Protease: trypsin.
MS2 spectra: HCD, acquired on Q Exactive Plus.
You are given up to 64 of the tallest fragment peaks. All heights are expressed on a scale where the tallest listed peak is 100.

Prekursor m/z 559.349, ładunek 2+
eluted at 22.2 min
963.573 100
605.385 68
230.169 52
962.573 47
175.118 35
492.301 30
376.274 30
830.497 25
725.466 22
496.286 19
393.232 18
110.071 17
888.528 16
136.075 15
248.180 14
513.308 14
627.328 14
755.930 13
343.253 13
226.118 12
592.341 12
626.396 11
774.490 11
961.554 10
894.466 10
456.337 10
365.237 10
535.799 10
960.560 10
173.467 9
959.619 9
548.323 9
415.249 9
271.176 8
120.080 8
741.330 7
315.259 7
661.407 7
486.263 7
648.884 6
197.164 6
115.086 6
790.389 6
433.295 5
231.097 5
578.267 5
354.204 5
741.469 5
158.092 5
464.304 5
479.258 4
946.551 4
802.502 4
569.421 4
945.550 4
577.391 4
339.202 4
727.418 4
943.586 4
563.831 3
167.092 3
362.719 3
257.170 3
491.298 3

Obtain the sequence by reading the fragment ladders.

The precursor ion at m/z 559.349 carries charge 2+, so its neutral mass is 1116.683 Da.

With water plus a proton (19.018) as the starting point, the y ladder from the C-terminus reads:
y1 175.118: +156.100 = R
y? 513.308: +338.190 = an unassigned stretch
y? 626.396: +113.088 = L/I
y? 725.466: +99.070 = V
From the final y ion to the whole peptide (MH+): 392.22 = Y with the terminal +229.16

b ions: N-terminus first, starting mass one proton (1.007):
b1 393.232: +392.225 = Y with the terminal +229.16
b2 492.301: +99.069 = V
b3 605.385: +113.084 = L/I
b5 830.497: +225.112 = maybe P + Q; order not shown
b6 943.586: +113.089 = L/I
Last b ion to whole peptide (MH+, less water): 156.09 = R

From these steps alone: [TMT6plex]-YVL[225.112 Da]LR. Each L may be isoleucine.

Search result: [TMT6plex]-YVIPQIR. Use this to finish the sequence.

- PQ: calculated 225.111, observed 225.112
The whole peptide comes to 1116.686 Da, against 1116.683 measured.

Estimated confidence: near certain
Assigned peaks: 136.075 is Imm-Y; 158.092 is y1-NH3; 175.118 is y1; 230.169 is whole tag; 271.176 is y2-NH3; 339.202 is int(IPQ); 365.237 is a1; 393.232 is b1; 464.304 is a2; 492.301 is b2; 496.286 is y4-NH3; 513.308 is y4; 577.391 is a3; 605.385 is b3; 626.396 is y5; 725.466 is y6; 802.502 is a5; 830.497 is b5; 943.586 is b6